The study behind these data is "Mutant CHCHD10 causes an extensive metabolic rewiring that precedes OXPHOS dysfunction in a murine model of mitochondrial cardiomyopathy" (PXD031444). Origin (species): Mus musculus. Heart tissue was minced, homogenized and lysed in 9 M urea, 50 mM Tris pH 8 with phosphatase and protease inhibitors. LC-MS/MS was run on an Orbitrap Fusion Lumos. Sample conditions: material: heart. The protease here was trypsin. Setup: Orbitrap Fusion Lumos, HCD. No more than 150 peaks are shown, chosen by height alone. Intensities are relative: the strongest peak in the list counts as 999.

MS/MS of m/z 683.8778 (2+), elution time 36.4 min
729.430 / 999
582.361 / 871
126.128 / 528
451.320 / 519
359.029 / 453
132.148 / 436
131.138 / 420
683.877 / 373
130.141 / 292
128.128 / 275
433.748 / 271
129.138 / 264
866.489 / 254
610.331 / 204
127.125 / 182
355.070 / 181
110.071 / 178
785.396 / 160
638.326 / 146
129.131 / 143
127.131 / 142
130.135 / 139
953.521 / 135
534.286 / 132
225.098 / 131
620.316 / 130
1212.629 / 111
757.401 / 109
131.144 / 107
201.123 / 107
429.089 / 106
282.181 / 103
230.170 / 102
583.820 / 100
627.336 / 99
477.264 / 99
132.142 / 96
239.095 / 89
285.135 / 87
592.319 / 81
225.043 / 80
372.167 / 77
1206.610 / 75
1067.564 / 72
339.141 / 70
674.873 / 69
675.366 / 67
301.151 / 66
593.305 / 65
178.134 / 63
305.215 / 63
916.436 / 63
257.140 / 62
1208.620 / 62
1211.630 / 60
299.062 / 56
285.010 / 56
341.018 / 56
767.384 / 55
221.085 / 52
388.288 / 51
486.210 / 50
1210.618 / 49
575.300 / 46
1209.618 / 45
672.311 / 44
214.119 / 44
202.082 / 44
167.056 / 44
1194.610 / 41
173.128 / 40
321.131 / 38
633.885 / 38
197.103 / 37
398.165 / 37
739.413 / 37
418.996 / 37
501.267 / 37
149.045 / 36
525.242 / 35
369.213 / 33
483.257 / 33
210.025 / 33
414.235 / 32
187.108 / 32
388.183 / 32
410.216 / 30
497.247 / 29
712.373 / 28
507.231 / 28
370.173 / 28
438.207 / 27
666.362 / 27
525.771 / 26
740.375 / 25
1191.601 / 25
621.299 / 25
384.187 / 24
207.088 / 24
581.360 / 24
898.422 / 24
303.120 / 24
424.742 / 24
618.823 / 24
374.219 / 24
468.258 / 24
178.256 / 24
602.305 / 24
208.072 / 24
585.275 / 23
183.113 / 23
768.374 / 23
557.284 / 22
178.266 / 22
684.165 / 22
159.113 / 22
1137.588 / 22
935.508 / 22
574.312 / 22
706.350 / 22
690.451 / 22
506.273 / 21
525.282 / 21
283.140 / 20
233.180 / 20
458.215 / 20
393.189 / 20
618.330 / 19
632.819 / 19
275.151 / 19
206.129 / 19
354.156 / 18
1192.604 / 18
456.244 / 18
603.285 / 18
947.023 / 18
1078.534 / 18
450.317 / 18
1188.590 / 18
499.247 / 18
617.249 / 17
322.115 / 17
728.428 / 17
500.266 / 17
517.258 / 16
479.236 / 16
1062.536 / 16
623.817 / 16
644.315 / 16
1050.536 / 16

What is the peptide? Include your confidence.
LSVNSHFMK[TMTpro] (prob. 99%)

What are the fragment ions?
imm H 110.071
reporter ion 126.128
reporter ion 127.125
reporter ion 127.131
reporter ion 128.128
reporter ion 129.131
reporter ion 129.138
reporter ion 130.135
reporter ion 130.141
reporter ion 131.138
reporter ion 131.144
reporter ion 132.142
reporter ion 132.148
internal SV-CO 159.113
a2 173.128
b2-H2O 183.113
internal SV 187.108
internal SH-CO 197.103
b2 201.123
internal NS 202.082
internal SH-H2O 207.088
internal VN 214.119
internal SH 225.098
internal HF-CO 257.140
b3-H2O 282.181
internal SVN-H2O 283.140
internal HF 285.135
internal SVN 301.151
intact tag 305.215
internal NSH-H2O 321.131
internal NSH 339.141
internal SHF-H2O 354.156
internal SHF 372.167
internal SVNS 388.183
b4 414.235
y4(2+) 433.748
internal VNSH 438.207
y1 451.320
y5-H2O(2+) 468.258
y5(2+) 477.264
b5-H2O 483.257
internal NSHF 486.210
b5 501.267
y6-H2O(2+) 525.282
y6-NH3(2+) 525.771
y6(2+) 534.286
y2 582.361
y7(2+) 583.820
a6 610.331
y8-H2O(2+) 618.330
y8-NH3(2+) 618.823
b6-H2O 620.316
b6-NH3 621.299
y8(2+) 627.336
b6 638.326
precursor-H2O(2+) 674.873
precursor-NH3(2+) 675.366
precursor(2+) 683.877
y3 729.430
a7 757.401
b7-H2O 767.384
b7-NH3 768.374
b7 785.396
y4 866.489
b8-H2O 898.422
b8 916.436
y5-H2O 935.508
y5 953.521
y6-NH3 1050.536
y6 1067.564

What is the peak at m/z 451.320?
At m/z 451.320: y1, corresponding to the last residue (K), charge 1+.

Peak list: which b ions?
b2, b4, b5, b6, b7 and b8.